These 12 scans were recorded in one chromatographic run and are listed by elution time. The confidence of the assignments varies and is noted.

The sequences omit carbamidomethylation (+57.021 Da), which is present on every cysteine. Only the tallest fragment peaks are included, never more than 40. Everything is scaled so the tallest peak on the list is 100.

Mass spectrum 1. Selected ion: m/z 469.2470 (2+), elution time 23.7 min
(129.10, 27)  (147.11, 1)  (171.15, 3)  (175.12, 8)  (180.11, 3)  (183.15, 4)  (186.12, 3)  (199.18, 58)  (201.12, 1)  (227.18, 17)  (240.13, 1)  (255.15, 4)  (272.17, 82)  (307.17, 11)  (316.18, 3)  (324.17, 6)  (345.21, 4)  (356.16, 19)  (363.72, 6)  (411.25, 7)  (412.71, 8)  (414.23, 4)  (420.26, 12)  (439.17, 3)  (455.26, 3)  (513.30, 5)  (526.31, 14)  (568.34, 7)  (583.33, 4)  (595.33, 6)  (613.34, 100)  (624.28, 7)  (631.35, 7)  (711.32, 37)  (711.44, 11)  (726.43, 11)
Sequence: LLSGKS(+79.97)PR
Reliability: very strong
Chemical formula: C37H69N12O14P
Calculated mass: 936.4794 Da
Bond coverage: 6 of 7
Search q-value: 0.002
Protein's organism: Homo sapiens
Order not shown by the fragments: G4-K5
Peaks accounted for: y1 +R at 175.12, y2 +P at 272.17, y3 +S(+79.97) at 439.17, y5 +GK at 624.28, y6 +S at 711.32, y6++ at 356.16, y7++ +L at 412.71, b2 +LL at 227.18, y2-NH3 at 255.15, y5-H3PO4 at 526.31, y6-H3PO4 at 613.34, y6-H3PO4++ at 307.17, y7-H3PO4 at 726.43, y7-H3PO4++ at 363.72, b6-H3PO4 at 568.34, a2 at 199.18, precursor-H3PO4++ at 420.26, int(GK) at 186.12, int(LS) at 201.12

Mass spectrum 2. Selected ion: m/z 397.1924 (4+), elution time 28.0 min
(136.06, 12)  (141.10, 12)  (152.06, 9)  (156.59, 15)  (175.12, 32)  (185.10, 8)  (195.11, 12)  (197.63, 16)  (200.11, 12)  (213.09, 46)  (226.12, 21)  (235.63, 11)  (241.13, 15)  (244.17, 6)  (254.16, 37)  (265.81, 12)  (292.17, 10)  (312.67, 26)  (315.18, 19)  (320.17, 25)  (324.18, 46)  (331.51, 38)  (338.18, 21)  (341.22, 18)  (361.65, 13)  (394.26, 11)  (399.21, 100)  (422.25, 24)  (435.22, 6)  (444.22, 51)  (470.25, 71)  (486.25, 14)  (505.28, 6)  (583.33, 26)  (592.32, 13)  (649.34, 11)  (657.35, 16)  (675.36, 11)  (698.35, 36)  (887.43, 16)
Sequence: PRPATST(+79.97)PDLASHR
Reliability: weak
Other contenders: PRPATS(+79.97)TPDLASHR (very weak); PRPAT(+79.97)STPDLASHR (very weak)
Protein's organism: Homo sapiens
Peaks accounted for under the best match: y1 +R at 175.12, y2++ +H at 156.59, y3 +S at 399.21, y3++ at 200.11, y4 +A at 470.25, y4++ at 235.63, y5 +L at 583.33, y5++ at 292.17, y5+++ at 195.11, y6 +D at 698.35, y7+++ +P at 265.81, b2 +PR at 254.16, b4 +PA at 422.25, b5-H2O at 505.28, b6-H2O at 592.32, a4 at 394.26, int(PD) at 213.09

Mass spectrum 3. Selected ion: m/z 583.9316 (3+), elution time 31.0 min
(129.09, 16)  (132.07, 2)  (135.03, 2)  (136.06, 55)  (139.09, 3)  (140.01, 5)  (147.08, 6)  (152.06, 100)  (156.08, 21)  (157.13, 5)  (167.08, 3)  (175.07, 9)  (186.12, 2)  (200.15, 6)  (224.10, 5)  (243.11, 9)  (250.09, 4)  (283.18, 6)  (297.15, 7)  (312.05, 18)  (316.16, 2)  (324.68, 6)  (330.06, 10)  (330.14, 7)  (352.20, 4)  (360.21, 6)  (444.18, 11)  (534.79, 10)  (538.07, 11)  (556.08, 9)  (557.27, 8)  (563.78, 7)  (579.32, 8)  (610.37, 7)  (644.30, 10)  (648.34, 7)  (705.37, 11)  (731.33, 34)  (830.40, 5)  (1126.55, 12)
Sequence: SSS(+79.97)PGKPQAVSSLNSSH
Reliability: strong
Chemical formula: C68H113N22O30P
Calculated mass: 1748.7731 Da
Bond coverage: 10 of 16
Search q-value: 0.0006
Protein's organism: Homo sapiens
Order not shown by the fragments: S3-K6, P7-A9
Peaks accounted for: y1 +H at 156.08, y2 +S at 243.11, y3 +S at 330.14, y4 +N at 444.18, y5 +L at 557.27, y6 +S at 644.30, y7 +S at 731.33, y8 +V at 830.40, y11 +PQA at 1126.55, y11++ at 563.78, b2 +SS at 175.07, a2 at 147.08, int(PGK) at 283.18, int(PQA) at 297.15, int(PGKPQA) at 579.32

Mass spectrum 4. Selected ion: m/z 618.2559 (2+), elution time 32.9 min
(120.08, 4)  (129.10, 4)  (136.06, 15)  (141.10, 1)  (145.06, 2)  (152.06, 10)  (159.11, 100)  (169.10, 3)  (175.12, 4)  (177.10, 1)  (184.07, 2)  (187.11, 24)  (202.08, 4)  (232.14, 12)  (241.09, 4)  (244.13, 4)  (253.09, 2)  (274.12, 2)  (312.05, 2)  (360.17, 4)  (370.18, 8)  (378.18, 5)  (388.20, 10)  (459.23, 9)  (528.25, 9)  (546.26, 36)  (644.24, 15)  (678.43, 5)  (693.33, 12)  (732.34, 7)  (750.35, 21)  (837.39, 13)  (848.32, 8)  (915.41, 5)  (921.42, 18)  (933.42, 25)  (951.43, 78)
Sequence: GSGYGGLTGGS(+79.97)SR
Reliability: weak
Other contenders: GSGYGGLTGGSS(+79.97)R (weak)
Protein's organism: Homo sapiens
Peaks accounted for under the best match: y1 +R at 175.12, y6 at 644.24, b2 +GS at 145.06, b3 +G at 202.08, b8 at 693.33, b9 +G at 750.35, y4-H3PO4 at 388.20, y6-H3PO4 at 546.26, b3-H2O at 184.07, b9-H2O at 732.34

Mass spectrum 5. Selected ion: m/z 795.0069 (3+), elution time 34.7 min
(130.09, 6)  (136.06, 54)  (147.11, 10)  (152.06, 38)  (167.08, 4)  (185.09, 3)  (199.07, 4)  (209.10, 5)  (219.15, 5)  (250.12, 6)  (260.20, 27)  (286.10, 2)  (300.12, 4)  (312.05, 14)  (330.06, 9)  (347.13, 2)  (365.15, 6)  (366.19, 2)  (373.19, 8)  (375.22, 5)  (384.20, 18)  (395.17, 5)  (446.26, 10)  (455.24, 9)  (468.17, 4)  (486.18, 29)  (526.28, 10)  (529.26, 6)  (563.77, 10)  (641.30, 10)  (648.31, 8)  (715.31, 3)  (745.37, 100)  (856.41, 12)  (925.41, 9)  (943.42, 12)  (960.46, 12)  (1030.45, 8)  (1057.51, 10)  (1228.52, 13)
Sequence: FVHAADSSQSES(+79.97)PSQPSDADIK
Reliability: very strong
Chemical formula: C96H148N27O42P
Calculated mass: 2382.0013 Da
Bond coverage: 14 of 21
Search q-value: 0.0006
Protein's organism: Homo sapiens
Order not shown by the fragments: F1-H3, S7-Q9, E11-S12, S14-Q15, S17-D18
Peaks accounted for: y1 +K at 147.11, y2 +I at 260.20, y3 +D at 375.22, y4 +A at 446.26, y6 +SD at 648.31, y7 +P at 745.37, y7++ at 373.19, y9 +SQ at 960.46, y10 +P at 1057.51, y10++ at 529.26, b3 +FVH at 384.20, b4 +A at 455.24, b5 +A at 526.28, b6 +D at 641.30, b9 +SSQ at 943.42, b10 +S at 1030.45, y1-NH3 at 130.09, y8-NH3 at 856.41, y11-H3PO4++ at 563.77, b3-H2O at 366.19, b9-H2O at 925.41, b12-H3PO4 at 1228.52, a2 at 219.15, int(PS-H2O) at 167.08, int(PS) at 185.09, int(HA) at 209.10, int(PSD) at 300.12, int(HAAD) at 395.17, int(PSDAD) at 486.18

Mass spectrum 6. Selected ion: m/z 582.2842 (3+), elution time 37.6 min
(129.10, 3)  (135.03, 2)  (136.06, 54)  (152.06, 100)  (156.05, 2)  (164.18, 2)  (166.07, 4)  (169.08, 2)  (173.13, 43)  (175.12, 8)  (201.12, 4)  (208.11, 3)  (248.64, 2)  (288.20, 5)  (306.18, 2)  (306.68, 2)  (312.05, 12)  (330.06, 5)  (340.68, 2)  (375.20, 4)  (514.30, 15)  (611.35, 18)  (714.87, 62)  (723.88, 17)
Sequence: SLGPRPTGGGSS(+79.97)PPEIR
Reliability: moderate
Other contenders: SLGPRPTGGGS(+79.97)SPPEIR (very weak)
Protein's organism: Homo sapiens
Peaks accounted for under the best match: y1 +R at 175.12, y2 +I at 288.20, y4 +PE at 514.30, y5 +P at 611.35, y5++ at 306.18, b2 +SL at 201.12, y15-H3PO4++ at 723.88, b8-NH3++ at 375.20, a2 at 173.13

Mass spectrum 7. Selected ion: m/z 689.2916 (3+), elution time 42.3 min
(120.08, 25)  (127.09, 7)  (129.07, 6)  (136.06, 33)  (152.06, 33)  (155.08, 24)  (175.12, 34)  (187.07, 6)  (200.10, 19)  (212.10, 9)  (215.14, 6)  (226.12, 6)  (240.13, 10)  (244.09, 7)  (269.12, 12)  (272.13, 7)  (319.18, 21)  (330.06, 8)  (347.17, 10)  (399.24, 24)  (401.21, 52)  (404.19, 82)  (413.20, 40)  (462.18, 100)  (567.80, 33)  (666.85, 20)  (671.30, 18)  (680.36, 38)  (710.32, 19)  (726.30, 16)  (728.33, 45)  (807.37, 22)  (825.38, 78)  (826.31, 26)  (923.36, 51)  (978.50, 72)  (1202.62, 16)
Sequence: AGAFPAAGDAGEGAPGGGSS(+79.97)PER
Reliability: moderate
Other contenders: AGAFPAAGDAGEGAPGGGS(+79.97)SPER (very weak)
Protein's organism: Homo sapiens
Peaks accounted for under the best match: y1 +R at 175.12, y3 +PE at 401.21, y8 at 826.31, y9 +P at 923.36, y9++ at 462.18, b2 +AG at 129.07, b3 +A at 200.10, b4 +F at 347.17, y7-H3PO4 at 671.30, y8-H3PO4 at 728.33, y9-H3PO4 at 825.38, y9-H3PO4++ at 413.20, a4 at 319.18, int(PG-CO) at 127.09, int(PG) at 155.08, int(DA) at 187.07, int(PGG) at 212.10, int(GAP) at 226.12, int(PAA) at 240.13, int(AGD) at 244.09, int(PGGG) at 269.12, immonium F at 120.08

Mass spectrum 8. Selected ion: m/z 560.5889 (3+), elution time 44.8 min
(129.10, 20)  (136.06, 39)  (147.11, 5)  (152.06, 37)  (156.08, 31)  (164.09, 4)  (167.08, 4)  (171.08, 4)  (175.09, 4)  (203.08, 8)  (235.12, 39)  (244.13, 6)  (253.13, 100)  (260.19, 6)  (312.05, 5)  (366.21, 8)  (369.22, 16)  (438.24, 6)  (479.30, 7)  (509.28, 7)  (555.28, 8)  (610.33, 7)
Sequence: KDS(+79.97)LESDSSTAIIPH
Reliability: weak
Other contenders: KDSLESDS(+79.97)STAIIPH (very weak); KDSLESDSS(+79.97)TAIIPH (very weak); KDSLES(+79.97)DSSTAIIPH (very weak)
Protein's organism: Homo sapiens
Peaks accounted for under the best match: y1 +H at 156.08, y2 +P at 253.13, y3 +I at 366.21, y4 +I at 479.30, b2 +KD at 244.13, y2-H2O at 235.12, b5-H3PO4 at 555.28

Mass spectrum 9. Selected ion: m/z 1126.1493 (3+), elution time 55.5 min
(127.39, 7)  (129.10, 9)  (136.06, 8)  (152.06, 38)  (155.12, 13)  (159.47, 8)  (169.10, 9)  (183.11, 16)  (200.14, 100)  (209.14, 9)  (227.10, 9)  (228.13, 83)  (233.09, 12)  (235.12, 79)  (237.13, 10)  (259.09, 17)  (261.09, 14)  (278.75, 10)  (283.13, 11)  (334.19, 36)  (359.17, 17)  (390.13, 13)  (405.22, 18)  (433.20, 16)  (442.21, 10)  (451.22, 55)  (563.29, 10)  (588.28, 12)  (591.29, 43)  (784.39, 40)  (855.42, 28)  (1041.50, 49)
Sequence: NIMTQQKDSFEMEEVQS(+79.97)TEGEAPHVPATY
Reliability: weak
Other contenders: NIMTQQKDS(+79.97)FEMEEVQSTEGEAPHVPATY (very weak); NIMTQQKDSFEMEEVQST(+79.97)EGEAPHVPATY (very weak)
Protein's organism: Homo sapiens
Peaks accounted for under the best match: y2 +TY at 283.13, y4 +PA at 451.22, y7 +PHV at 784.39, y8 +A at 855.42, y10 +GE at 1041.50, b2 +NI at 228.13, b3 +M at 359.17, b5 +TQ at 588.28, y4-H2O at 433.20, b4-H2O at 442.21, a2 at 200.14, int(AP) at 169.10, int(HV-CO) at 209.14, int(MT) at 233.09, int(PH) at 235.12, int(HV) at 237.13, int(EE) at 259.09, int(EM) at 261.09, int(PHV) at 334.19, int(EME) at 390.13, int(APHV) at 405.22

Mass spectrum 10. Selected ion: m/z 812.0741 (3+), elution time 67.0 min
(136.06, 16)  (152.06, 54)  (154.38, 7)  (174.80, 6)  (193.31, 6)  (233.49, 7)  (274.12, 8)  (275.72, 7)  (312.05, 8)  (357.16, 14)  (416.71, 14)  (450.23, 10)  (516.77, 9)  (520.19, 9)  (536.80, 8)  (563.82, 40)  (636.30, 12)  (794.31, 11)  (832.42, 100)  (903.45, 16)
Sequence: none found

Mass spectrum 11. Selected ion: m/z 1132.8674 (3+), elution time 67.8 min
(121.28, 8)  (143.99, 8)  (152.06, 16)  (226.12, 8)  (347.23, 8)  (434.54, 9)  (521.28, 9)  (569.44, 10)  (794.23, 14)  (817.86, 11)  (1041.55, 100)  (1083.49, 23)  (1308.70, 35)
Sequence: S(+79.97)PSAGILRT(+79.97)PIQVESS(+79.97)PQPGLPAGEQLEGLK
Reliability: very weak
Other contenders: S(+79.97)PSAGILRTPIQVES(+79.97)S(+79.97)PQPGLPAGEQLEGLK (very weak); S(+79.97)PS(+79.97)AGILRTPIQVESS(+79.97)PQPGLPAGEQLEGLK (very weak)
Peaks accounted for under the best match: y10 at 1041.55, y10++ at 521.28, y13 +PGL at 1308.70

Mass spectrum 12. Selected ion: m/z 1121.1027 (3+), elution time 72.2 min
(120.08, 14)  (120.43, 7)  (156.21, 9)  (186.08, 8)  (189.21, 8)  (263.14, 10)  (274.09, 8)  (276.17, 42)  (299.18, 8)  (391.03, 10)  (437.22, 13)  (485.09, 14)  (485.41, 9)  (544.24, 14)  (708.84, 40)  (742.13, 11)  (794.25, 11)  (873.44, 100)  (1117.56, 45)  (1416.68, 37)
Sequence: TCNS(+79.97)PQNS(+79.97)TDS(+79.97)VSDIVPDSPFPGALGSDTR
Reliability: very weak
Other contenders: TCNS(+79.97)PQNSTDS(+79.97)VS(+79.97)DIVPDSPFPGALGSDTR (very weak); TCNS(+79.97)PQNS(+79.97)TDSVS(+79.97)DIVPDSPFPGALGSDTR (very weak); T(+79.97)CNS(+79.97)PQNSTDS(+79.97)VSDIVPDSPFPGALGSDTR (very weak)
Peaks accounted for under the best match: y2 +TR at 276.17, y9 at 873.44, y9++ at 437.22, y11 +PF at 1117.56, y14 +PDS at 1416.68, y14++ at 708.84, int(PDSPF) at 544.24, immonium F at 120.08

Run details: organism=Homo sapiens. Recorded for this sample: material: cancer cell line. Cleavage enzyme: trypsin. Spectra from Q Exactive Plus.